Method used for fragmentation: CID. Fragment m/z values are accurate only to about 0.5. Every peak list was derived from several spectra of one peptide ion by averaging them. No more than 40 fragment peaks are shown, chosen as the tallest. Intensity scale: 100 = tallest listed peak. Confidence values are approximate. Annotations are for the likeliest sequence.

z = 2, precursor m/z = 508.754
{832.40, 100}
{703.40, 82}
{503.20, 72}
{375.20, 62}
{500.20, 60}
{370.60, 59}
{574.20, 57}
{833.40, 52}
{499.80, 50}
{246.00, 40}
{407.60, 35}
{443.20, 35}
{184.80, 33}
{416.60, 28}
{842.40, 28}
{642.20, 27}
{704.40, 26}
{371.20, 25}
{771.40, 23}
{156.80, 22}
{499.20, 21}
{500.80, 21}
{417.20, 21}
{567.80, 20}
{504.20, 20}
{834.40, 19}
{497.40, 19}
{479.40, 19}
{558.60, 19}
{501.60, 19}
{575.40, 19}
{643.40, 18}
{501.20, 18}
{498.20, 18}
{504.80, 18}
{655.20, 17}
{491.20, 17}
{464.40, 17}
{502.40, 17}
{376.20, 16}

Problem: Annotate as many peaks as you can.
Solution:
y2	246.00
y3	375.20
y3 iso1	376.20
y7++	416.60
b4	443.20
precursor-H2O++	499.80
y4	503.20
y4 iso1	504.20
y5	574.20
b6	642.20
y6	703.40
y6 iso1	704.40
b7	771.40
y7	832.40
y7 iso1	833.40
b8	842.40

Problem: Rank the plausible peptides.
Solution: ALEEAQEAR 0.99

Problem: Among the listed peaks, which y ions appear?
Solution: y2, y3, y4, y5, y6 and y7.

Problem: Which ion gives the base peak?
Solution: m/z 832.40: y7, the last 7 residues (EEAQEAR), charge 1+.

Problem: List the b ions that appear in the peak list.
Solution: b4, b6, b7 and b8.